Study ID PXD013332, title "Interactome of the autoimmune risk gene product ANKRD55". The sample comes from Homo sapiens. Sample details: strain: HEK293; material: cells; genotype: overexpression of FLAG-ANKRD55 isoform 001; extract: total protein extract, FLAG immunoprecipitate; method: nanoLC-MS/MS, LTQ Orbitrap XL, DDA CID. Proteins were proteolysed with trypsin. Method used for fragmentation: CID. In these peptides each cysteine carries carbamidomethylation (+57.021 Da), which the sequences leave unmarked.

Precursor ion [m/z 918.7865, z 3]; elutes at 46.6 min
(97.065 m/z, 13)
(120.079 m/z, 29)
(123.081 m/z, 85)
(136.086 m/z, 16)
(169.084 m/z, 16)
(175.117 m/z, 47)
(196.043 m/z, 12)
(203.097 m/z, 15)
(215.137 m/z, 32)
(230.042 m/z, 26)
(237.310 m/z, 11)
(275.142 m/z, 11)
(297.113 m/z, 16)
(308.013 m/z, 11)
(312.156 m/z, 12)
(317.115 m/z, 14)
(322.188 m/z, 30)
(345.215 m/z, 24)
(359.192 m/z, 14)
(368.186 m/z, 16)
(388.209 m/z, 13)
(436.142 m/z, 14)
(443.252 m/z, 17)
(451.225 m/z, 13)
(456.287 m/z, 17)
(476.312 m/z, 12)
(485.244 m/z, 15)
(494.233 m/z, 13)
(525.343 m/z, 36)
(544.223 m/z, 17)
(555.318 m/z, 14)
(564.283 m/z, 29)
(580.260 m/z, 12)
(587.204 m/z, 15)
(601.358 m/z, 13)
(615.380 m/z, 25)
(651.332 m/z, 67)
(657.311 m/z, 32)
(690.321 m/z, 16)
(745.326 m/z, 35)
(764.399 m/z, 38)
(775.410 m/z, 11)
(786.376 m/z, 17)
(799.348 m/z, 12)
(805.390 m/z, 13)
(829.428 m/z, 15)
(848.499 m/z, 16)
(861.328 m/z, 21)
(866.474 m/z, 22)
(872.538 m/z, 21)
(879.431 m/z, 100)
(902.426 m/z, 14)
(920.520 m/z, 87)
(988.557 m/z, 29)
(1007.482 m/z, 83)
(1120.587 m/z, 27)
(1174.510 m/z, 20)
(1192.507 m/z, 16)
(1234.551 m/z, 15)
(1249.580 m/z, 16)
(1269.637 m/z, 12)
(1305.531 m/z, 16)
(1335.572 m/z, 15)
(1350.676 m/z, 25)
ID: ELADDITAM(ox)DTLVTELQDLSNQFR (prob. 99%)
Calculated mass: 2753.3066 Da; Error: +11.3 ppm; Cleavages seen: 12 of 23; Neutral mass: 2753.338 Da; Residues whose order the peaks leave open: E1-D5, T7-T11, L12-V13, T14-E15, N21-Q22
Peak annotations:
(97.065 m/z, 13) = unknown
(120.079 m/z, 29) = F immonium
(123.081 m/z, 85) = unknown
(136.086 m/z, 16) = unknown
(169.084 m/z, 16) = unknown
(175.117 m/z, 47) = y1
(196.043 m/z, 12) = unknown
(203.097 m/z, 15) = unknown
(215.137 m/z, 32) = a2
(230.042 m/z, 26) = unknown
(237.310 m/z, 11) = unknown
(275.142 m/z, 11) = unknown
(297.113 m/z, 16) = unknown
(308.013 m/z, 11) = unknown
(312.156 m/z, 12) = unknown
(317.115 m/z, 14) = unknown
(322.188 m/z, 30) = y2
(345.215 m/z, 24) = unknown
(359.192 m/z, 14) = unknown
(368.186 m/z, 16) = unknown
(388.209 m/z, 13) = unknown
(436.142 m/z, 14) = unknown
(443.252 m/z, 17) = int LVTE
(451.225 m/z, 13) = unknown
(456.287 m/z, 17) = unknown
(476.312 m/z, 12) = unknown
(485.244 m/z, 15) = unknown
(494.233 m/z, 13) = unknown
(525.343 m/z, 36) = unknown
(544.223 m/z, 17) = b5
(555.318 m/z, 14) = unknown
(564.283 m/z, 29) = y4
(580.260 m/z, 12) = unknown
(587.204 m/z, 15) = unknown
(601.358 m/z, 13) = unknown
(615.380 m/z, 25) = unknown
(651.332 m/z, 67) = y5
(657.311 m/z, 32) = b6
(690.321 m/z, 16) = unknown
(745.326 m/z, 35) = unknown
(764.399 m/z, 38) = y6
(775.410 m/z, 11) = unknown
(786.376 m/z, 17) = unknown
(799.348 m/z, 12) = unknown
(805.390 m/z, 13) = unknown
(829.428 m/z, 15) = unknown
(848.499 m/z, 16) = unknown
(861.328 m/z, 21) = unknown
(866.474 m/z, 22) = unknown
(872.538 m/z, 21) = unknown
(879.431 m/z, 100) = y7
(902.426 m/z, 14) = unknown
(920.520 m/z, 87) = unknown
(988.557 m/z, 29) = unknown
(1007.482 m/z, 83) = y8
(1120.587 m/z, 27) = y9
(1174.510 m/z, 20) = b11-H2O
(1192.507 m/z, 16) = b11
(1234.551 m/z, 15) = unknown
(1249.580 m/z, 16) = unknown
(1269.637 m/z, 12) = unknown
(1305.531 m/z, 16) = unknown
(1335.572 m/z, 15) = unknown
(1350.676 m/z, 25) = y11